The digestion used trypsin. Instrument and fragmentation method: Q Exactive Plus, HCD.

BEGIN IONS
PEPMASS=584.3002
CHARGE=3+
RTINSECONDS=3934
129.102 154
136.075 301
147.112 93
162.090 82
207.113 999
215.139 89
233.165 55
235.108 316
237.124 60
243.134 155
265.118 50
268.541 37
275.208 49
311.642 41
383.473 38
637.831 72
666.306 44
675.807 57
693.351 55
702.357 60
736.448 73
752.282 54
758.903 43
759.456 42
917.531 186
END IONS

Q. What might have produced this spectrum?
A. SFLENNEGTLEEIKK
Match probability: 99%

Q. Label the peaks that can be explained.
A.
y1	147.112
y2	275.208
y6	759.456
y8	917.531
y11++	637.831
y12++	702.357
y13++	758.903
b2	235.108
y1-H2O	129.102
y12-H2O++	693.351
a2	207.113
internal-TL	215.139
internal-LE	243.134

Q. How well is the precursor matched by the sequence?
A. The calculated m/z comes out at 584.3001, for an error of +0.2 ppm.

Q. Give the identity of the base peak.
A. m/z 207.113 is labelled a2, which refers to the first 2 residues (SF), charge 1+, minus CO.

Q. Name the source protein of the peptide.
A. Dihydroanticapsin 7-dehydrogenase (bacC, Q8KWT4, Bacillus subtilis), residues 193 to 207; number of other genes with the same peptide: 1.

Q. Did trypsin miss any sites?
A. 1 in total, after K14.